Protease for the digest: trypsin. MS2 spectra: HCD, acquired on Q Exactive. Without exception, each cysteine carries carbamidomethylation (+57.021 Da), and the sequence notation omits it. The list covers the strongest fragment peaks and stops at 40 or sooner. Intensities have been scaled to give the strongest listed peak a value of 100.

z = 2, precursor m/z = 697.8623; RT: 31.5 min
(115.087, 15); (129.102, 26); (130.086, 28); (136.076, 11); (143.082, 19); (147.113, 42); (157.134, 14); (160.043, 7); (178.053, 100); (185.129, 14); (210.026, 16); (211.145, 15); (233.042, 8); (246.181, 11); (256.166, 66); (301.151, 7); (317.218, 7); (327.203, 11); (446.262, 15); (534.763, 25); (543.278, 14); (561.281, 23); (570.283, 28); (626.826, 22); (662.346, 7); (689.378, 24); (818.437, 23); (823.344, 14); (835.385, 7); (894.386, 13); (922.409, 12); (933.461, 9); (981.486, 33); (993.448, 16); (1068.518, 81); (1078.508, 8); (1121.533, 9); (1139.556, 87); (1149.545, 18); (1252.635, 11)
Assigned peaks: y1 (147.113) | y2 (246.181) | y3 (317.218) | y4 (446.262) | y5 (561.281) | y6 (689.378) | y7 (818.437) | y8 (981.486) | y9 (1068.518) | y9 2+ (534.763) | y10 (1139.556) | y10 2+ (570.283) | y11 (1252.635) | y11 2+ (626.826) | y12 2+ (662.346) | b2 (143.082) | b3 (256.166) | b4 (327.203) | b10 (1078.508) | b11 (1149.545) | y1-H2O (129.102) | y1-NH3 (130.086) | y5-H2O (543.278) | y10-H2O (1121.533) | a2 (115.087) | int AI-CO (157.134) | int AI (185.129) | immonium Y (136.076)
Potential peptides:
1. AAIASYEKDEAVK (99%)
Precursor mass error: +0.8 ppm | Cleavages seen: 12 of 12 | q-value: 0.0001